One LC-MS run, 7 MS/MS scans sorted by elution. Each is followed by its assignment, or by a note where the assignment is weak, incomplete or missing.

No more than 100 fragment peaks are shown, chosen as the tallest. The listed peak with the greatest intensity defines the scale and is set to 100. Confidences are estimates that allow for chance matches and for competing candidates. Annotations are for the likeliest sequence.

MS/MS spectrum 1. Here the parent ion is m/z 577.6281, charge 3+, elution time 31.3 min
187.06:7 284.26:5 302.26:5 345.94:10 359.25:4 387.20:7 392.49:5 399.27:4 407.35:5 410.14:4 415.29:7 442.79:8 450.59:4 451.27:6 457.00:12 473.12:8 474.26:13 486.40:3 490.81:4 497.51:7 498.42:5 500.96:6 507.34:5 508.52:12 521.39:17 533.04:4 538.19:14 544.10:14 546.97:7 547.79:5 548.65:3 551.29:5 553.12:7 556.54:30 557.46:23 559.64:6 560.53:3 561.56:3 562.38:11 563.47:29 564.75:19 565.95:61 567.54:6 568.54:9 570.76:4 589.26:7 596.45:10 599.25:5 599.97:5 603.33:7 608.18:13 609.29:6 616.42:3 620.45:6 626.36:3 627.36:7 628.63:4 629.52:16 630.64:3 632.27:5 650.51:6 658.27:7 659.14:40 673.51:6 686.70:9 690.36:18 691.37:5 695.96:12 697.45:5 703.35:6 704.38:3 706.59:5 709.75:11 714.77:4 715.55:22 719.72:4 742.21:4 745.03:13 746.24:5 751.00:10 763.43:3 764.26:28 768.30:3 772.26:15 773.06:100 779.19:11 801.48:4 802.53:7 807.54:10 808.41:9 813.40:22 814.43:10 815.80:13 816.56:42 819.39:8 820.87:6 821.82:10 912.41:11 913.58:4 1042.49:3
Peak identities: 474.26 is y3, 603.33 is y4, 690.36 is y5, 819.39 is y6, 816.56 is y13(2+), 627.36 is b5, 813.40 is b7, 912.41 is b8, 457.00 is b8(2+), 521.39 is b9(2+), 564.75 is b10(2+), 629.52 is b11(2+), 779.19 is b13(2+), 807.54 is y13-H2O(2+), 345.94 is y5(2+) or y2, 691.37 is y5 isotope, 814.43 is b7 isotope, 913.58 is b8 isotope
Best candidate: VRELEGEVESEQK[+43.0058]R
ID confidence: strong, 90%
Monoisotopic mass: 1729.8595 Da
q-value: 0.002
Taxon: Mus musculus

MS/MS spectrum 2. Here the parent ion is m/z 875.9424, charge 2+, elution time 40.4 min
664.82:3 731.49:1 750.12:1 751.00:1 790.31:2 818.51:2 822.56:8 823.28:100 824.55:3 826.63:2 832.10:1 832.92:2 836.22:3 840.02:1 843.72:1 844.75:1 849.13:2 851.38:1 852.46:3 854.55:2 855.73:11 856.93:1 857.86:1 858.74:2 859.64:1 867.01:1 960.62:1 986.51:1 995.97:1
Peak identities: -
Best candidate: VFDKEGN[+0.9840]GKVMGAELR
ID confidence: very weak, 35%
Other candidates: something unlisted [moderate, 65%]

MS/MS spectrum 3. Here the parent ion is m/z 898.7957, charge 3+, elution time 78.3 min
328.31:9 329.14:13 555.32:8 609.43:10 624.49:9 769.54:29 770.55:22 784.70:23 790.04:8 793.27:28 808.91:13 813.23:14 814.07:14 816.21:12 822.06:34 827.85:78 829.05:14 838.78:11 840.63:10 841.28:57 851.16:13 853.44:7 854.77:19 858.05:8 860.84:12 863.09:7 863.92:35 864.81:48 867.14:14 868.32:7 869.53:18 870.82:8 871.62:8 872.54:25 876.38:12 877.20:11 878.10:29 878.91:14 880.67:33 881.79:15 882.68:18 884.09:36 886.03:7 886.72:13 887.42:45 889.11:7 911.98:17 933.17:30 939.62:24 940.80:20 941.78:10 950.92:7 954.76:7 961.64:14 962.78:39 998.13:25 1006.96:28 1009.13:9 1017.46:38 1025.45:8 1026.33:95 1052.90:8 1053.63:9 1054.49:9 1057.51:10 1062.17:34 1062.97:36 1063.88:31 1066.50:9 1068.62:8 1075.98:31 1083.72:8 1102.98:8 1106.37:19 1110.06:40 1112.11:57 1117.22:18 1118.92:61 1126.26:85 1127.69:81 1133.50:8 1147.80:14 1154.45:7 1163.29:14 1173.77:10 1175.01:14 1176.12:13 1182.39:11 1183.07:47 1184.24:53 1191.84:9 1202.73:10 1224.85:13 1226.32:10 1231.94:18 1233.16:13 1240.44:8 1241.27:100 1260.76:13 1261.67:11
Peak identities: 609.43 is y5, 769.54 is y6, 882.68 is y7, 939.62 is y8, 1224.85 is y11, 863.92 is y15(2+), 1062.97 is y18(2+), 1127.69 is y19(2+), 1184.24 is y20(2+), 1241.27 is y21(2+), 827.85 is y21(3+), 328.31 is b3, 793.27 is b13(2+), 822.06 is b14(2+), 1260.76 is b22(2+), 954.76 is b17-H2O(2+)
Best candidate: NVNIQ[+0.9840]NFHTSWKDGLGLC[+57.0215]ALIHR
ID confidence: weak, 45%
Other candidates: NVNIQN[+0.9840]FHTSWKDGLGLC[+57.0215]ALIHR [very weak, 20%]; NVN[+0.9840]IQNFHTSWKDGLGLC[+57.0215]ALIHR [very weak, 5%]; NVNIQNFHTSWKDGLGLC[+57.0215]ALIHR isolated at M+1 [very weak, 5%]; something unlisted [very weak, 25%]

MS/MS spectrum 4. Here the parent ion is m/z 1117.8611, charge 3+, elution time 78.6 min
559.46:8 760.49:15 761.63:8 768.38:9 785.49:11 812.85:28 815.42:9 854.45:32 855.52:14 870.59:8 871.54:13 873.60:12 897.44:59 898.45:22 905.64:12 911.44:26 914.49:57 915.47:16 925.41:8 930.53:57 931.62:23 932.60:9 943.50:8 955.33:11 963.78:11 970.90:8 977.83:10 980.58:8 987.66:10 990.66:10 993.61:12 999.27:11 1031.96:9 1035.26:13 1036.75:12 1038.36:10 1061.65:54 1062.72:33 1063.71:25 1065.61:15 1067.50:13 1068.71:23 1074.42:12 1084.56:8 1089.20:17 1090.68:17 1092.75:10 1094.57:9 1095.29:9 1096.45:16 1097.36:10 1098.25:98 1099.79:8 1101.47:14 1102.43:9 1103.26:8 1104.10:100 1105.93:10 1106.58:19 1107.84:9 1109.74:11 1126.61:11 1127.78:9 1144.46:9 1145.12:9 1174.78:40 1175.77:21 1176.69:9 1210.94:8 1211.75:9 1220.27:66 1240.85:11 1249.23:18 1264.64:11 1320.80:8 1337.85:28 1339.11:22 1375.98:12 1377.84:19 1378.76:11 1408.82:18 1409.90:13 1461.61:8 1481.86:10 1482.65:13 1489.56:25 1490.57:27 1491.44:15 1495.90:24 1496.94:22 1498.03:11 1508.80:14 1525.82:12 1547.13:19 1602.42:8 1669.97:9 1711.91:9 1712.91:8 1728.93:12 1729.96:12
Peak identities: 559.46 is y5, 760.49 is y7, 873.60 is y8, 930.53 is y9, 1061.65 is y10, 1174.78 is y11, 1337.85 is y12, 1408.82 is y13, 1495.90 is y14, 905.64 is y17(2+), 1106.58 is y21(2+), 871.54 is b7, 1211.75 is b21(2+), 1320.80 is y12-NH3, 854.45 is b7-NH3, 761.63 is y7 isotope, 855.52 is b7-NH3 isotope, 931.62 is y9 isotope, 1062.72 is y10 isotope, 1175.77 is y11 isotope, 1409.90 is y13 isotope, 1496.94 is y14 isotope
Best candidate: QREEQAEPD[+57.0215]GTEDADKSAYLMGLNSADLLK
ID confidence: very weak, 30%
Other candidates: QREEQAEPDGTE[+57.0215]DADKSAYLMGLNSADLLK [very weak, 15%]; QREEQAEPDGTED[+57.0215]ADKSAYLMGLNSADLLK [very weak, 10%]; QREEQAEPDGTEDAD[+57.0215]KSAYLMGLNSADLLK [very weak, 5%]; something unlisted [weak, 40%]
Localization is not certain.

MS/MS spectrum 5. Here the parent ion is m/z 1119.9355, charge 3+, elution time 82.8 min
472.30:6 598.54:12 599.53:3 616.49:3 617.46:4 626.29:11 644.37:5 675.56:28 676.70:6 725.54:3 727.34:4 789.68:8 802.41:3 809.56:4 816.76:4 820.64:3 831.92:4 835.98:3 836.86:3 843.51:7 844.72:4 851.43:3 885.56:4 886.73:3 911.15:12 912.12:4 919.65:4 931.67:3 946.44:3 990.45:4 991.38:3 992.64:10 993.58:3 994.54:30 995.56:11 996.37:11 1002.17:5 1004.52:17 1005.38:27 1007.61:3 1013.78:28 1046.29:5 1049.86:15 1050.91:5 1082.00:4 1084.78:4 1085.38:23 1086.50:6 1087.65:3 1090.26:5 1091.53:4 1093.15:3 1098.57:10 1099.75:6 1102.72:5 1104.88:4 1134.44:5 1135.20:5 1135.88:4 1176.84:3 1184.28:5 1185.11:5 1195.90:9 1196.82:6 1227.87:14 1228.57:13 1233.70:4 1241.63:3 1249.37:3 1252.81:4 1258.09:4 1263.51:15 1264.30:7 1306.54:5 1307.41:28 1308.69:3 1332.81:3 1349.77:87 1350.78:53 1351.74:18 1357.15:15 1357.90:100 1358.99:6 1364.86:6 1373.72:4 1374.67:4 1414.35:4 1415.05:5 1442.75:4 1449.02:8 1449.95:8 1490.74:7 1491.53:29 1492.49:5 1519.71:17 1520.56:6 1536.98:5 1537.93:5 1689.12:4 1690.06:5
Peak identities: 843.51 is y8, 1098.57 is y11, 1195.90 is y12, 598.54 is y12(2+), 1252.81 is y13, 1349.77 is y14, 675.56 is y14(2+), 911.15 is y18(2+), 992.64 is y19(2+), 1049.86 is y20(2+), 1085.38 is y21(2+), 1135.20 is y22(2+), 1228.57 is y24(2+), 1263.51 is y25(2+), 1307.41 is y26(2+), 1357.90 is y27(2+), 1414.35 is y28(2+), 1442.75 is y29(2+), 1491.53 is y30(2+), 994.54 is y30(3+), 1013.78 is y31(3+), 644.37 is b7, 990.45 is b11, 1374.67 is b15, 1005.38 is b20(2+), 626.29 is b7-H2O, 727.34 is b8-H2O, 1241.63 is b14-H2O, 1519.71 is b16-H2O or y31(2+), 1099.75 is y11 isotope, 1196.82 is y12 isotope, 1350.78 is y14 isotope
Best candidate: YGVGPGITSASVVAN[+0.9840]YPFKVPGPPGTPQVTAVTK
ID confidence: moderate, 80%
Other candidates: YGVGPGITSASVVANYPFKVPGPPGTPQVTAVTK isolated at M+1 [very weak, 10%]
Taxon: Mus musculus

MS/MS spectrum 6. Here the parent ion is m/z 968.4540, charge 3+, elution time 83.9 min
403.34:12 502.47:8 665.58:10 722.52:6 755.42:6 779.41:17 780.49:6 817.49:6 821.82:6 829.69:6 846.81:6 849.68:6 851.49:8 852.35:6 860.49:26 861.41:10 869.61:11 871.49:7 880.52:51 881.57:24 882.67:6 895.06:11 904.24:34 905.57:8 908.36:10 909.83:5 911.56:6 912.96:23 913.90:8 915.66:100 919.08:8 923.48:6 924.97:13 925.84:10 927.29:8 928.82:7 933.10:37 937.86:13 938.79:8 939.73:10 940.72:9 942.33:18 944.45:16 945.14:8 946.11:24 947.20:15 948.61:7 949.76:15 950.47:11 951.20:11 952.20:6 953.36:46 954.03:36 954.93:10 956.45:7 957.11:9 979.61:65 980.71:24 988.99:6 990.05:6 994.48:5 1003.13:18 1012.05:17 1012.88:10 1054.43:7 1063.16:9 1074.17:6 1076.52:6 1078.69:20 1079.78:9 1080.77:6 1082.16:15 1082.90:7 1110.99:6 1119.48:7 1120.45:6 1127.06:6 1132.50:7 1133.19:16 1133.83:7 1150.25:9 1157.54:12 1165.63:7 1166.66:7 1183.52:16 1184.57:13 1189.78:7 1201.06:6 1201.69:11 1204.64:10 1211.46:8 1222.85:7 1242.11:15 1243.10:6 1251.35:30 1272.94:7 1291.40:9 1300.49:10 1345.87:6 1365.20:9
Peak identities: 403.34 is y3, 502.47 is y4, 779.41 is y6, 880.52 is y7, 979.61 is y8, 1078.69 is y9, 1222.85 is y11, 924.97 is y17(2+), 988.99 is y18(2+), 1082.16 is y19(2+), 1054.43 is b8, 1183.52 is b9, 869.61 is b15(2+), 912.96 is b16(2+), 1012.05 is b18(2+), 1119.48 is b20(2+), 1201.06 is b21(2+), 1300.49 is b23(2+), 1204.64 is y11-H2O, 904.24 is b16-H2O(2+), 1003.13 is b18-H2O(2+), 1291.40 is b23-H2O(2+), 860.49 is y16(2+) or b15-H2O(2+), 780.49 is y6 isotope, 881.57 is y7 isotope, 980.71 is y8 isotope, 1079.78 is y9 isotope, 1184.57 is b9 isotope
Best candidate: DSC[+57.0215]YLTWKEPLDDGGSVVTNYVVER isolated at M+1
ID confidence: strong, 85%
Other candidates: something unlisted [very weak, 15%]
Monoisotopic mass: 2901.3491 Da
Taxon: Mus musculus

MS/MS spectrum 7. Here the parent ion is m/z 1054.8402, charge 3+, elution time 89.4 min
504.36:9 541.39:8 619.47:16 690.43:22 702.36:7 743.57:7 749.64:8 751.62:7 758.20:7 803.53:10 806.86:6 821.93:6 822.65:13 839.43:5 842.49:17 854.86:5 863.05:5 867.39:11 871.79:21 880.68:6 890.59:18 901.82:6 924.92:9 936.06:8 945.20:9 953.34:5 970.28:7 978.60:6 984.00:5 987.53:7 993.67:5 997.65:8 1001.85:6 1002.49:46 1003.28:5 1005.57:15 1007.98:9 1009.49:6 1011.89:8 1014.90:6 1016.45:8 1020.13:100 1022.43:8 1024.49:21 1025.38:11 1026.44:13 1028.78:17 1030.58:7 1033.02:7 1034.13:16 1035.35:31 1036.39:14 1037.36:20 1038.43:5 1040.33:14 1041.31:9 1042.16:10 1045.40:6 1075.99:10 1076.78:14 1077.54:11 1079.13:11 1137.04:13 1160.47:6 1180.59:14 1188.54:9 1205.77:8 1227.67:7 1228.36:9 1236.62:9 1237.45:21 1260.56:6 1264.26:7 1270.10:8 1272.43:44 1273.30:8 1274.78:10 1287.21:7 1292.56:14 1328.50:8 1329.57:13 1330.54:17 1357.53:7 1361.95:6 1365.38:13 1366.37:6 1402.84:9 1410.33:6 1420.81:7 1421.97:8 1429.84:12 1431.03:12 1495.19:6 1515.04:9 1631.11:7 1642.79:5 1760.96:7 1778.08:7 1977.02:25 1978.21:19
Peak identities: 504.36 is y4, 619.47 is y5, 690.43 is y6, 890.59 is y8, 1005.57 is y9, 1076.78 is y10, 1205.77 is y11, 1292.56 is y12, 1760.96 is y16, 945.20 is y17(2+), 1001.85 is y18(2+), 1515.04 is b13, 758.20 is b13(2+), 1642.79 is b14, 871.79 is b15(2+), 1079.13 is b19(2+), 1137.04 is b20(2+), 1272.43 is b23(2+), 1329.57 is b24(2+), 1429.84 is b26(2+), 987.53 is y9-H2O, 1188.54 is y11-NH3, 803.53 is y7 or b7, 1365.38 is b25(2+) or y24-H2O(2+)
Best candidate: MVALMQEKNDLQLQVQSEADSLADAEER isolated at M+1
ID confidence: weak, 45%
Other candidates: MVALMQEKNDLQ[+0.9840]LQVQSEADSLADAEER [very weak, 20%]; MVALMQEKNDLQLQVQ[+0.9840]SEADSLADAEER [very weak, 10%]; MVALMQEKNDLQLQ[+0.9840]VQSEADSLADAEER [very weak, 5%]; something unlisted [very weak, 20%]

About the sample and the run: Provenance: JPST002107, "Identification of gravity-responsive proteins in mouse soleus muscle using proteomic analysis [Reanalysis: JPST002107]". The sample is from Mus musculus. Digestion protease: trypsin. Precursors were fragmented using CID; instrument: LTQ Orbitrap Elite. Fragment m/z values are accurate only to about 0.5.